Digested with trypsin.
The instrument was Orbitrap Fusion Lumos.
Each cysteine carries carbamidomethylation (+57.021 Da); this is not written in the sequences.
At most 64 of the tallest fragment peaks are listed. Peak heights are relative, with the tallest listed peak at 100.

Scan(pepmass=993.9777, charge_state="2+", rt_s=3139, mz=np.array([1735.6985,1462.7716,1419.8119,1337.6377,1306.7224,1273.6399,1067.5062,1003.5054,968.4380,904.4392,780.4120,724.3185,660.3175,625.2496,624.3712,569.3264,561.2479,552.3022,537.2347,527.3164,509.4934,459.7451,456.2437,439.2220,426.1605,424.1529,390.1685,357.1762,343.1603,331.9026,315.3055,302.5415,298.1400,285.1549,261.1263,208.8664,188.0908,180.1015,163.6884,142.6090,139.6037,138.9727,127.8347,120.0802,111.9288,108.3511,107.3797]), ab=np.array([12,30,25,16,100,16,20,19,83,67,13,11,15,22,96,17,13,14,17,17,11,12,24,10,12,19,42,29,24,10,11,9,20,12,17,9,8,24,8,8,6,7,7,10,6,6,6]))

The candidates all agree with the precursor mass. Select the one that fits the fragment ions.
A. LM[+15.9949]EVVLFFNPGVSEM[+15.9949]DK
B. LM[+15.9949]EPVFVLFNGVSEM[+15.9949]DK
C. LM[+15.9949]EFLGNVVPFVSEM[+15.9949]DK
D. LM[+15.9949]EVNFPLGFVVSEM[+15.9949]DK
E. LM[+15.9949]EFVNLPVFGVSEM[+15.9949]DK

It is C, LM[+15.9949]EFLGNVVPFVSEM[+15.9949]DK.

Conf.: almost certain
Peaks accounted for:
120.0802 → imm. F
261.1263 → b2
285.1549 → internal LGN
390.1685 → b3
424.1529 → internal M[+15.9949]EF
537.2347 → b4
561.2479 → y5-CH4SO
625.2496 → y5
660.3175 → y12-H2O++
724.3185 → y6
904.4392 → y8-CH4SO
968.4380 → y8
1003.5054 → y9-CH4SO
1067.5062 → y9
1273.6399 → y12-CH4SO
1337.6377 → y12
Likely also present: LNEVLLPIIEETPPPSVK [z=2] - b3 357.1762, b4 456.2437, y5 527.3164, b5 569.3264, y6 624.3712, y12 1306.7224, y13 1419.8119